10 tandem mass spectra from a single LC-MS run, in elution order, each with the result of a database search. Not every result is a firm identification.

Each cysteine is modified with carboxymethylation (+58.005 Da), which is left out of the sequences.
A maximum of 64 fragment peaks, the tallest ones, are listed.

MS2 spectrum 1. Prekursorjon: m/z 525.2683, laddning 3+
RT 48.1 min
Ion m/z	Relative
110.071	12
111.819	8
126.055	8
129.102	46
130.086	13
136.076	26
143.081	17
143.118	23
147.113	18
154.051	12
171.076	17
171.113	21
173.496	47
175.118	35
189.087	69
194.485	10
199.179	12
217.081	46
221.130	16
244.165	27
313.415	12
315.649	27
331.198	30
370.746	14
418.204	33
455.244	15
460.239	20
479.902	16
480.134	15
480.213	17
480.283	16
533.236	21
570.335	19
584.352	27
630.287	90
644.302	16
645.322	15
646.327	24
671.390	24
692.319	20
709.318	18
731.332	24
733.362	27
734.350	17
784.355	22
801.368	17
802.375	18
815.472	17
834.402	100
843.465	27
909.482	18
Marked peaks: y1 at 175.118, y3 at 418.204, y4 at 533.236, y5 at 630.287, y5(2+) at 315.649, y6 at 731.332, y7 at 802.375, b5 at 584.352, b6 at 671.390, b8 at 843.465, y7-H2O at 784.355, a8 at 815.472
Assignment: SLRINSTATPDQDR (very high)

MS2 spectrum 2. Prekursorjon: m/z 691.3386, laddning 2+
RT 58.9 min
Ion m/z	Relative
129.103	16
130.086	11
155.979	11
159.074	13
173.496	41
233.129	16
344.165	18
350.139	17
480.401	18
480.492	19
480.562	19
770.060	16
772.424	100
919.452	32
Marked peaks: y7 at 772.424, y8 at 919.452, b3 at 350.139, y1-H2O at 129.103, y1-NH3 at 130.086
Assignment: TTM[Oxidation]IM[Oxidation]PSALQEK (high)

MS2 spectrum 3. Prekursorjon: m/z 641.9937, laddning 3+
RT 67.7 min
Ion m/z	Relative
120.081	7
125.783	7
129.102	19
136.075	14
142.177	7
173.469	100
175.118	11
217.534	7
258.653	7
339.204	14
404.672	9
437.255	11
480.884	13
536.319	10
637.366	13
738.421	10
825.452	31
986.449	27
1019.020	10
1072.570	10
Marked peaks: y1 at 175.118, y3 at 437.255, y4 at 536.319, y5 at 637.366, y6 at 738.421, y7 at 825.452, b9 at 986.449, immonium Y at 136.075
Assignment: KVSPESNEDISTTVVYR (high)

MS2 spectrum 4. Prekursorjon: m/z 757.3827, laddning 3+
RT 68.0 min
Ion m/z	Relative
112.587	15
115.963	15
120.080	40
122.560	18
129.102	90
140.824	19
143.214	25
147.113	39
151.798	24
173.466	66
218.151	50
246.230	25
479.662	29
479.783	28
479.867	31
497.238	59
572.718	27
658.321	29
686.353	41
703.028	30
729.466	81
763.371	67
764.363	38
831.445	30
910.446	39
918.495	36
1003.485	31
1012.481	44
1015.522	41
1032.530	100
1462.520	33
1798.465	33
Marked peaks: y1 at 147.113, y2 at 218.151, y8 at 831.445, y9 at 918.495, y10 at 1032.530, b7 at 763.371, b8 at 910.446, y1-H2O at 129.102, y10-NH3 at 1015.522, y19-NH3(2+) at 1012.481, b9-H2O(2+) at 497.238, immonium F at 120.080
Assignment: KTCTTVAFTQVNSEDKGALAK (high)

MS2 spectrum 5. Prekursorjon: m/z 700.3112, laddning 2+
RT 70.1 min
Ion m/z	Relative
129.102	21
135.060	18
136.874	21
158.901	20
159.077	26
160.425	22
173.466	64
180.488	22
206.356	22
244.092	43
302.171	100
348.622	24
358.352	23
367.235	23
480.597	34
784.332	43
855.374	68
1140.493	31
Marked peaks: y6 at 784.332, y7 at 855.374, y10 at 1140.493, b2 at 159.077
Assignment: TGTGDIATCYSPR (high)

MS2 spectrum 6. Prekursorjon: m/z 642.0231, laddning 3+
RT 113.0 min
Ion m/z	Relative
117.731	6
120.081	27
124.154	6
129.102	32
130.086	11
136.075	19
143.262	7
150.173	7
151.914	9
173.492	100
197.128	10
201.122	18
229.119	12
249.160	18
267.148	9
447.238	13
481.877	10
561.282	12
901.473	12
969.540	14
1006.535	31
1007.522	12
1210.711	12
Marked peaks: y3 at 447.238, y4 at 561.282, y10 at 1210.711, b2 at 229.119, y1-H2O at 129.102, y1-NH3 at 130.086, a2 at 201.122
Assignment: LDIDEKPLVVQLNWNK (high)

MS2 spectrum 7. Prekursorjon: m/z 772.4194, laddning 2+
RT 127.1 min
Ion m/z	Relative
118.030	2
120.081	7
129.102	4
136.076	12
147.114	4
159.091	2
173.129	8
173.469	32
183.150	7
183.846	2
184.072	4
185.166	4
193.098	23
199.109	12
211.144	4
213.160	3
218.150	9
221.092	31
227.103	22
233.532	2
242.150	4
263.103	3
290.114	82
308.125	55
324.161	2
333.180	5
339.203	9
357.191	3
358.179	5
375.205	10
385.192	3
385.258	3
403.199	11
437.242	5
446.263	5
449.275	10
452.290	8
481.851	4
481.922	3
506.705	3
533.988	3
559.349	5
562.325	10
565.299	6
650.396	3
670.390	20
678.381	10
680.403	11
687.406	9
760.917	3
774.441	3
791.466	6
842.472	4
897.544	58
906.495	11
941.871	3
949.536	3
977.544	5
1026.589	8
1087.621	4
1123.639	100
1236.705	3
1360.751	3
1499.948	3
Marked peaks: y1 at 147.114, y2 at 308.125, b10 at 1123.639, b10(2+) at 562.325, b11 at 1236.705, y1-H2O at 129.102, b8-H2O at 949.536, a2 at 173.129, immonium W at 159.091
Assignment: TVHLTTWKVGLCK (moderate)

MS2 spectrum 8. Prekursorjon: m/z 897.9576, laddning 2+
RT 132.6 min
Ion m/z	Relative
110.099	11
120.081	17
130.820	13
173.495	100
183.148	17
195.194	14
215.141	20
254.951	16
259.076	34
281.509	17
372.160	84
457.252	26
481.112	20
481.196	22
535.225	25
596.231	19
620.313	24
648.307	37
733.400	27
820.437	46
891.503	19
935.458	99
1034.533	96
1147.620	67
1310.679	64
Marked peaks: y7 at 733.400, y8 at 820.437, y9 at 935.458, y10 at 1034.533, y11 at 1147.620, y12 at 1310.679, b3 at 372.160, b5 at 648.307, a2 at 183.148, a5 at 620.313, internal PC at 259.076, internal PCIY at 535.225
Assignment: LPCIYLVDSGGAYLPR (high)

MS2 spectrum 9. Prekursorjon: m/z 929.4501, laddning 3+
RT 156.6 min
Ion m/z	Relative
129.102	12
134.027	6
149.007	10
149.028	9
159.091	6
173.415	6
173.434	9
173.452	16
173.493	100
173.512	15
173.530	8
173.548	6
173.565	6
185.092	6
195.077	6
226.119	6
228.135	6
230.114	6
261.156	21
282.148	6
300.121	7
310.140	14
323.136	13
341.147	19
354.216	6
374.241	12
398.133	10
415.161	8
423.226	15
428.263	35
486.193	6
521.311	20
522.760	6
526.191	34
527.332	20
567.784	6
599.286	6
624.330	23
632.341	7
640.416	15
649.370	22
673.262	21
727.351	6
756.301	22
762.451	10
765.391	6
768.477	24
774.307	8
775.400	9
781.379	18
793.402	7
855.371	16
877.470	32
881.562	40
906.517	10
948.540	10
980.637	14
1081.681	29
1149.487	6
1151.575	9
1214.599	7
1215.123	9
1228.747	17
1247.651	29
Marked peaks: y2 at 261.156, y3 at 374.241, y4 at 521.311, y5 at 649.370, y6 at 762.451, y7 at 948.540, y10 at 1247.651, y10(2+) at 624.330, y22(2+) at 1214.599, b7 at 781.379, b11 at 1151.575, y1-H2O at 129.102, y5-NH3 at 632.341, b3-H2O at 341.147, internal LGG at 228.135, internal PSD at 300.121, internal PPD at 310.140, internal PPDL at 423.226, internal PSDWI at 599.286, immonium W at 159.091
Assignment: ETQPPDLPTTALGGCPSDWIQFLNK (high)

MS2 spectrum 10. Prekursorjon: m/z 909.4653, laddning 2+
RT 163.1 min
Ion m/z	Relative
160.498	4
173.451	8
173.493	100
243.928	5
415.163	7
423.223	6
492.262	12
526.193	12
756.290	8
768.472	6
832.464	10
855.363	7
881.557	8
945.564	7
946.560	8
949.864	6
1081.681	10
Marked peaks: y4 at 492.262, y7 at 832.464, y8 at 945.564, b5 at 526.193, y7-CH4SO at 768.472, y8-CH4SO at 881.557, b7-H2O at 756.290, b8-H2O at 855.363, y8 M+1 at 946.560
Assignment: [Gln->pyro-Glu]-QNDGQFTVIQLVGM[Oxidation]LR (high)

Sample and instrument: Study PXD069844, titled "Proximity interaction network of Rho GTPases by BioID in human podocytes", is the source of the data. The sample is from Homo sapiens. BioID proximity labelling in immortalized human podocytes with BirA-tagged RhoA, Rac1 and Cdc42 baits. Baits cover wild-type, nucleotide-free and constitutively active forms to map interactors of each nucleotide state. Recorded for this sample: material: immortalized podocytes, streptavidin pulldown. The enzyme used for digestion was trypsin. Recorded on Orbitrap Fusion.